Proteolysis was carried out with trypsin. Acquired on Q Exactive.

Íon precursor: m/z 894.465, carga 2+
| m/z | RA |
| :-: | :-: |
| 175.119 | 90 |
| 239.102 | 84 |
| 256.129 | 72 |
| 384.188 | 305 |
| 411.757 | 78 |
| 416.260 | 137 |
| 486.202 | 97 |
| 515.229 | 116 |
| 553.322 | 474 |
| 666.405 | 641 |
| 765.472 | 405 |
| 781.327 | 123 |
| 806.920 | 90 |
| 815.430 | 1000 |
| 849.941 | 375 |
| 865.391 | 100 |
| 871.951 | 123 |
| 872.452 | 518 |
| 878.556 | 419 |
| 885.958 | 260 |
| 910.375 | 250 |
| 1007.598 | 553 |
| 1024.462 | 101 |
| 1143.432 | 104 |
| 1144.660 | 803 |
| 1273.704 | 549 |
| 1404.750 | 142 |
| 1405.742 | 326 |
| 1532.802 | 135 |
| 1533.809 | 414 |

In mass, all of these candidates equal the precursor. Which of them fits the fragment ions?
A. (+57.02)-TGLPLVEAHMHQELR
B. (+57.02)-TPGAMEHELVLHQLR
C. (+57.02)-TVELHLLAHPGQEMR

It is B, (+57.02)-TPGAMEHELVLHQLR. Matched fragment ions of the b and y series: 2 for A, 17 for B and 2 for C.

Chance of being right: 0.85
Explained peaks: 175.119 y1; 256.129 b2; 384.188 b4; 416.260 y3; 486.202 internal PGAME; 515.229 b5; 553.322 y4; 666.405 y5; 765.472 y6; 781.327 b7; 806.920 y14-NH3 2+; 815.430 y14 2+; 878.556 y7; 885.958 precursor-NH3 2+; 910.375 b8; 1007.598 y8; 1144.660 y9; 1273.704 y10; 1404.750 y11; 1532.802 y13